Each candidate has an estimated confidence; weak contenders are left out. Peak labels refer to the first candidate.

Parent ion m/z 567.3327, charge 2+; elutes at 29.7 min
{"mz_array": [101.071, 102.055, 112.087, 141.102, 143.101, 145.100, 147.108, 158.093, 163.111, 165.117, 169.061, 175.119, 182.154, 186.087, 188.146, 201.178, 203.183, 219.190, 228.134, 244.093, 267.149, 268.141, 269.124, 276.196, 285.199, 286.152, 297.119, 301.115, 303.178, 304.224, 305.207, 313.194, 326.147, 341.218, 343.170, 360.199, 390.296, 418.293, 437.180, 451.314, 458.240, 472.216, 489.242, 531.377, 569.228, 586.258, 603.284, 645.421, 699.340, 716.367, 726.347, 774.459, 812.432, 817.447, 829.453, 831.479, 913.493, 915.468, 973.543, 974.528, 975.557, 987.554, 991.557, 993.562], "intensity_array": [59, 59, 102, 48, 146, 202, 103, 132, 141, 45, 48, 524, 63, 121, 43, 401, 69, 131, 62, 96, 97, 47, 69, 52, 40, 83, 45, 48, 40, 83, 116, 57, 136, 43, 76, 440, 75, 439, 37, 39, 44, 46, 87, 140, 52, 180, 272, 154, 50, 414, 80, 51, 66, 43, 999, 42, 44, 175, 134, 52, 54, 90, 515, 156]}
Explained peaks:
175.119  y1
360.199  y3
418.293  b1
716.367  y6
603.284  y5
586.258  y5-NH3
645.421  b3
531.377  b2
158.093  y1-NH3
112.087  imm R-NH3
489.242  y4
286.152  y2-NH3
343.170  y3-NH3
390.296  a1
102.055  imm E
101.071  imm Q
774.459  b4
699.340  y6-NH3
301.115  int(NEG)
472.216  y4-NH3
831.479  b5
303.178  y2
Ranked matches:
1) [+304.2054]-LLNEGQR (high, 99%)
Mods: an iTRAQ 8-plex tag on the N-terminus
Mass error: +0.1 ppm
Explained intensity: 41%
Backbone bonds with an ion: 6 of 6
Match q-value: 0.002

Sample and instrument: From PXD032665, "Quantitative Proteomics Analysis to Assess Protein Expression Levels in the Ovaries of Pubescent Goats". The sample material stems from Capra hircus. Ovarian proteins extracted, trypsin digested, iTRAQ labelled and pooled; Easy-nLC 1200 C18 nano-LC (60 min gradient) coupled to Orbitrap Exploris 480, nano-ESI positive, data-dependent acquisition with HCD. The sample: strain: Anhui white goat; material: ovary; itraq mix: prepubertal and pubertal ovaries. Digestion enzyme: trypsin.